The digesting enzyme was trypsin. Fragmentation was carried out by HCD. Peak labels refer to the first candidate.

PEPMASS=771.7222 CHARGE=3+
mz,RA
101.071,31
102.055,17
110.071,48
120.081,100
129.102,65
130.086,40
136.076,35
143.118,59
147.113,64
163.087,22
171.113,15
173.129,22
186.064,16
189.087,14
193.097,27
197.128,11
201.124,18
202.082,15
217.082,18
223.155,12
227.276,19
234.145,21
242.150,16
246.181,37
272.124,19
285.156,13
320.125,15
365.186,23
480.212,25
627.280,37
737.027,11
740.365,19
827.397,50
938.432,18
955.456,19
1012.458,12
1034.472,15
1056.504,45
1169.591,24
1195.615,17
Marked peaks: 147.113 is y1, 234.145 is y2, 365.186 is y3, 480.212 is y4, 627.280 is y5, 740.365 is y6, 827.397 is y7, 955.456 is y8, 1056.504 is y9, 1169.591 is y10, 171.113 is b2, 285.156 is b3, 129.102 is y1-H2O, 130.086 is y1-NH3, 938.432 is y8-NH3, 143.118 is a2, 173.129 is int(SL-CO), 189.087 is int(TS), 201.124 is int(SL), 202.082 is int(NS), 242.150 is int(LQ), 101.071 is Imm-Q, 120.081 is Imm-F
Leading candidate: GINSNATSASLQLTQSIFDMSK (prob. 99%)
Modified residues: none; Formula: C97H161N27O36S; Monoisotopic mass: 2312.1318 Da; Bond coverage: 12 of 21